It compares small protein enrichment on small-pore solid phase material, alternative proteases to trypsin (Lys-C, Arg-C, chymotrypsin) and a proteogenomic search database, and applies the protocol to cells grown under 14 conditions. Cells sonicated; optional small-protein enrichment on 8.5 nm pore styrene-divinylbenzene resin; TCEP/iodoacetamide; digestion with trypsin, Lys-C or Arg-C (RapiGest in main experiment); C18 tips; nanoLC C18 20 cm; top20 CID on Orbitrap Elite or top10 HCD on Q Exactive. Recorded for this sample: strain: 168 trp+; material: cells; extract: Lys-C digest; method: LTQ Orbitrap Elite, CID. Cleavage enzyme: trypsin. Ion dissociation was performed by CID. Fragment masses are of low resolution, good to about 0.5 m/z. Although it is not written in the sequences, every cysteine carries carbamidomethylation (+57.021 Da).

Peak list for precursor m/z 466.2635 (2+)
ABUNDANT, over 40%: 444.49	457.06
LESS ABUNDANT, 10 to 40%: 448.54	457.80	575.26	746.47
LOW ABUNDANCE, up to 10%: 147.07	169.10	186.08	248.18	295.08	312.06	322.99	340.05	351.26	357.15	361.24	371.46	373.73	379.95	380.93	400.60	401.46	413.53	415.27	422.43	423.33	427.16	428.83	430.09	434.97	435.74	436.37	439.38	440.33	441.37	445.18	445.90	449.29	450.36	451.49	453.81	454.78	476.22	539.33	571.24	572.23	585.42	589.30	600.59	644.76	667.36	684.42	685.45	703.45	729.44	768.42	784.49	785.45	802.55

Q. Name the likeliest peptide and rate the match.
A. GQK[+43.0058]VDLTK, probable

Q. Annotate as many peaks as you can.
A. 248.18: y2, 361.24: y3, 476.22: y4, 575.26: y5, 746.47: y6, 373.73: y6++, 186.08: b2, 357.15: b3, 729.44: y6-NH3, 340.05: b3-NH3, 768.42: b7-NH3, 457.06: parent-H2O++